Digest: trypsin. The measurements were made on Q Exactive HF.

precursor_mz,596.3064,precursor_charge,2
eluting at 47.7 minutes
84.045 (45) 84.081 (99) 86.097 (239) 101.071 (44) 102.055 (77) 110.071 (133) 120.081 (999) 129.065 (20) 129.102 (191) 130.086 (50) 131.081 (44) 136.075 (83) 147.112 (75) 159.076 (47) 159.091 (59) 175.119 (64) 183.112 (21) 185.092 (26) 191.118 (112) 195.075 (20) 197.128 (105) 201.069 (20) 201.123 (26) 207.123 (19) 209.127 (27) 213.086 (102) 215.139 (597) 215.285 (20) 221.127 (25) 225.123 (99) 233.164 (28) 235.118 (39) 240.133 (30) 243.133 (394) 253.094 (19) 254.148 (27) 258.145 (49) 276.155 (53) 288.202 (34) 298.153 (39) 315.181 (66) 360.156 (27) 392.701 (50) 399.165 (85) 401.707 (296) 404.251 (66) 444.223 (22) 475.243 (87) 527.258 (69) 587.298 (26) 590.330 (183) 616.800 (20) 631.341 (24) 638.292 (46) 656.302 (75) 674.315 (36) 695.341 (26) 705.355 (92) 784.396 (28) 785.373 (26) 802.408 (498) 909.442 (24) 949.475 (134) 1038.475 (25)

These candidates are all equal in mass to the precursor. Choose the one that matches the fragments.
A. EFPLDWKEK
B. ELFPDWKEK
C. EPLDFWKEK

Answer: B
For the b and y ions, the match counts are 5 for A, 10 for B and 4 for C.

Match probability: 99%
Peak annotations: 120.08 F immonium, 215.14 a2, 802.41 y6, 243.13 b2, 401.71 y6++, 86.10 L/I immonium, 129.10 y1-H2O, 590.33 y4, 949.48 y7, 213.09 internal-PD, 84.08 K-NH3 immonium, 225.12 b2-H2O, 705.36 y5, 475.24 y7++, 399.17 internal-PDW, 102.06 a1, 656.30 internal-PDWKE, 147.11 y1, 527.26 internal-PDWK, 315.18 internal-WK, 404.25 y3, 159.09 W immonium, 276.16 y2, 130.09 y1-NH3, 392.70 y6-H2O++, 258.15 y2-H2O, 84.05 E-H2O immonium, 784.40 y6-H2O, 360.16 internal-FPD, 185.09 internal-PD-CO, 587.30 precursor-H2O++, 444.22 internal-WKE